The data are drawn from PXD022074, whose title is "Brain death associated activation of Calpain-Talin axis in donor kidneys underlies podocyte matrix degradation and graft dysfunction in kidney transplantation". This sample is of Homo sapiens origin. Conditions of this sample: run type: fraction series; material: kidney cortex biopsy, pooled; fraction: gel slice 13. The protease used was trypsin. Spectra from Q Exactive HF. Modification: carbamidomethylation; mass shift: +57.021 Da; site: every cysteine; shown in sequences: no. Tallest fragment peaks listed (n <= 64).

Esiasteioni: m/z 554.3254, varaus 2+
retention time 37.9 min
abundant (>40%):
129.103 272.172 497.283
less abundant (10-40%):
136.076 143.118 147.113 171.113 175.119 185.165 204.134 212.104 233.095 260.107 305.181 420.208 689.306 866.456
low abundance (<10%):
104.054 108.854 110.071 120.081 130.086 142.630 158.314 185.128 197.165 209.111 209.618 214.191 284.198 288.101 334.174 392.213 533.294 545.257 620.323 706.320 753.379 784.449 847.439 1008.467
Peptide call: KILGYIN[Deamidated]TGK (confident)
Mods: deamidation on N7
Bond coverage: 7 of 9
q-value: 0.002
Precursor neutral mass: 1106.636 Da
Labelled peaks:
147.113,y(1)
204.134,y(2)
305.181,y(3)
420.208,y(4)
533.294,y(5)
753.379,y(7)
866.456,y(8)
129.103,y(1)-H2O
130.086,y(1)-NH3
214.191,a(2)
284.198,int. ILG
334.174,int. LGY
136.076,immonium Y